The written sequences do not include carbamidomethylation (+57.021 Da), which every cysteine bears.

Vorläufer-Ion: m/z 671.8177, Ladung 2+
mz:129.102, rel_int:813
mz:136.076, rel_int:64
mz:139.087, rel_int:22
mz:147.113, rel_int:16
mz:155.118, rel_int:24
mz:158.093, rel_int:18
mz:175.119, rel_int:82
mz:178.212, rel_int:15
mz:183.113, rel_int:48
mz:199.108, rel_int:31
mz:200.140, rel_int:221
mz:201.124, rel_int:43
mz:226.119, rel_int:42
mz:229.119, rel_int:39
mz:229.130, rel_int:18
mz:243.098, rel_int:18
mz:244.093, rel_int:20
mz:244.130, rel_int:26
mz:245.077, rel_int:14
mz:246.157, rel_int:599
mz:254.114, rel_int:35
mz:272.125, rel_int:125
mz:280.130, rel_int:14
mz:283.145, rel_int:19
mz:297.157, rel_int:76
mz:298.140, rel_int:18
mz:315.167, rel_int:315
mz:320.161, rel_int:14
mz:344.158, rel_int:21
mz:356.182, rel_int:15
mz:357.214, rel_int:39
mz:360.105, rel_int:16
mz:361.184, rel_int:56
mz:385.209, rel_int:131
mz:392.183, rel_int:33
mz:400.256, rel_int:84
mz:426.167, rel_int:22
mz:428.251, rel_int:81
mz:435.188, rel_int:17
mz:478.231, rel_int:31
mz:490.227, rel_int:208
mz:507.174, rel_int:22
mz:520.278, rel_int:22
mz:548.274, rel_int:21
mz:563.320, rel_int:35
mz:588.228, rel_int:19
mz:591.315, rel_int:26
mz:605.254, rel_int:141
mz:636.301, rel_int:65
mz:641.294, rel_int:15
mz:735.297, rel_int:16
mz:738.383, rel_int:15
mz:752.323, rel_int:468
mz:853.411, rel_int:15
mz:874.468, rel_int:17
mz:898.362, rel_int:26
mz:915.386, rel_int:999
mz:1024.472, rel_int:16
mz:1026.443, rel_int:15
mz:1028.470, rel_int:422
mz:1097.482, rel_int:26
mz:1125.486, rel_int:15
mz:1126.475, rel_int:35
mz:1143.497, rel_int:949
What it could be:
#1 AKDIYFN(deam)EDAR (confidence 0.99)
PTMs: deamidation on N7
Calculated monoisotopic mass: 1341.6201 Da
Precursor mass error: +0.6 ppm
Bonds covered: 10 of 10
Observed mass: 1341.621 Da
Order not shown by the fragments: none
Marked peaks:
m/z 136.076: Imm-Y
m/z 158.093: y1-17
m/z 175.119: y1
m/z 183.113: b2-17
m/z 200.140: b2
m/z 201.124: int. DI-28
m/z 229.119: int. DI
m/z 229.130: y2-17
m/z 244.130: int. KD
m/z 245.077: int. N(deam)E
m/z 246.157: y2
m/z 297.157: b3-18
m/z 298.140: b3-17
m/z 315.167: b3
m/z 344.158: y3-17
m/z 357.214: int. KDI
m/z 360.105: int. N(deam)ED
m/z 361.184: y3
m/z 392.183: int. DIY
m/z 400.256: a4
m/z 426.167: int. YFN(deam)
m/z 428.251: b4
m/z 490.227: y4
m/z 507.174: int. FN(deam)ED
m/z 520.278: int. KDIY
m/z 563.320: a5
m/z 588.228: y5-17
m/z 591.315: b5
m/z 605.254: y5
m/z 636.301: y10^2
m/z 735.297: y6-17
m/z 738.383: b6
m/z 752.323: y6
m/z 853.411: b7
m/z 898.362: y7-17
m/z 915.386: y7
m/z 1028.470: y8
m/z 1097.482: b9
m/z 1125.486: y9-18
m/z 1126.475: y9-17
m/z 1143.497: y9

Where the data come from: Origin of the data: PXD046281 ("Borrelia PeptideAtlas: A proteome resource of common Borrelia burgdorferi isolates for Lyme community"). The sample was obtained from Borreliella burgdorferi. The sample: run type: fraction series; strain: B31-5A4; extract: total proteome, high pH reversed-phase fractionation; fraction: fraction 6.